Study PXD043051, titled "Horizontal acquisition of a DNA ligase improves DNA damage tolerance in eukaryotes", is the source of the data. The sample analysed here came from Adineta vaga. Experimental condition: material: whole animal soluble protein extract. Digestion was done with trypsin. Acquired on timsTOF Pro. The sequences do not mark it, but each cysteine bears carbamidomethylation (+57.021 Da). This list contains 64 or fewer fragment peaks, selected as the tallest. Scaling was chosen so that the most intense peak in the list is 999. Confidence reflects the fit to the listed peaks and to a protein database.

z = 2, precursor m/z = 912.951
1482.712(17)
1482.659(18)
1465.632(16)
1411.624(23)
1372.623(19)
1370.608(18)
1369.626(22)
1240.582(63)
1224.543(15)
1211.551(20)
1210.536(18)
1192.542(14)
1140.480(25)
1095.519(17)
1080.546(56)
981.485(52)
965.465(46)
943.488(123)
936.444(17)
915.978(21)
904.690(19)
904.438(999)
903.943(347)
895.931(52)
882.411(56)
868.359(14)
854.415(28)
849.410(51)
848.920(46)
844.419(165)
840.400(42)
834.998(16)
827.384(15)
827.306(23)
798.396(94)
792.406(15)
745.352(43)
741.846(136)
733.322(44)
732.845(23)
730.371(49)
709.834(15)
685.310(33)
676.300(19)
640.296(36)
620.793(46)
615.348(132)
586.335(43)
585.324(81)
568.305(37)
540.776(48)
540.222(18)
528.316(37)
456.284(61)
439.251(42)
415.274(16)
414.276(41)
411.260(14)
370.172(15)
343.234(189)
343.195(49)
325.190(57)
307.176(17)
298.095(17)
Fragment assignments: none made
Peptide matches: no peptide assigned